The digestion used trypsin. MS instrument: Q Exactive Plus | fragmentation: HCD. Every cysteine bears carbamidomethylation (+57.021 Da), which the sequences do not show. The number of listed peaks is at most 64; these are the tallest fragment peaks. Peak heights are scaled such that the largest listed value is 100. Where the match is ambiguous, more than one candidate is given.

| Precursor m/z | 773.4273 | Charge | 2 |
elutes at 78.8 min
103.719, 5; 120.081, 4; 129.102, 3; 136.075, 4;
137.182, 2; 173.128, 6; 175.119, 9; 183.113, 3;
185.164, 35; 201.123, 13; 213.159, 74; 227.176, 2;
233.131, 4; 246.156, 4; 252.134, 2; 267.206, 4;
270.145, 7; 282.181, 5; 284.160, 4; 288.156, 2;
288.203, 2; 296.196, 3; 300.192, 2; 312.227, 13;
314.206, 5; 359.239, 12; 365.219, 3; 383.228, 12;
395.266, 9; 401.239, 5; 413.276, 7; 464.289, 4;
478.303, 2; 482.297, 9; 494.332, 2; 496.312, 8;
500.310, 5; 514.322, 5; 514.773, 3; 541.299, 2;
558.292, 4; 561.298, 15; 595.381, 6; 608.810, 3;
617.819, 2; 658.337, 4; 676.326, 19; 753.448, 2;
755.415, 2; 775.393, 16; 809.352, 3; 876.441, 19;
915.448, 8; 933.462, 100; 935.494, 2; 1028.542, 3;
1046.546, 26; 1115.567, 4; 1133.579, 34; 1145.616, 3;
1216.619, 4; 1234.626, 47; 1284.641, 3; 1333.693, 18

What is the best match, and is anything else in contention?
#1 VLVTSLGTVDSDALR (confident)

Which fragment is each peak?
[(175.119, "y1"), (288.203, "y2"), (359.239, "y3"), (561.298, "y5"), (676.326, "y6"), (775.393, "y7"), (876.441, "y8"), (933.462, "y9"), (1046.546, "y10"), (1133.579, "y11"), (1234.626, "y12"), (617.819, "y12 2+"), (1333.693, "y13"), (213.159, "b2"), (312.227, "b3"), (413.276, "b4"), (500.310, "b5"), (915.448, "y9-H2O"), (1028.542, "y10-H2O"), (514.773, "y10-H2O 2+"), (1115.567, "y11-H2O"), (558.292, "y11-H2O 2+"), (1216.619, "y12-H2O"), (608.810, "y12-H2O 2+"), (395.266, "b4-H2O"), (482.297, "b5-H2O"), (595.381, "b6-H2O"), (753.448, "b8-H2O"), (185.164, "a2"), (173.128, "internal VT-CO"), (183.113, "internal VT-H2O"), (201.123, "internal VT"), (270.145, "internal VTS-H2O"), (288.156, "internal VTS"), (296.196, "internal LVT-H2O"), (314.206, "internal LVT"), (401.239, "internal LVTS")]

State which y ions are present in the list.
y1, y2, y3, y5, y6, y7, y8, y9, y10, y11, y12 and y13.

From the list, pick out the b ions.
b2, b3, b4 and b5.

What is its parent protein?
Probable alanine--tRNA ligase, chloroplastic (AXG93_1864s1150, A0A176WPA5), residues 875 to 889; it is shared, with other genes numbering 1.

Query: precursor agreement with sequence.
A theoretical m/z of 773.4278 puts the error at -0.6 ppm.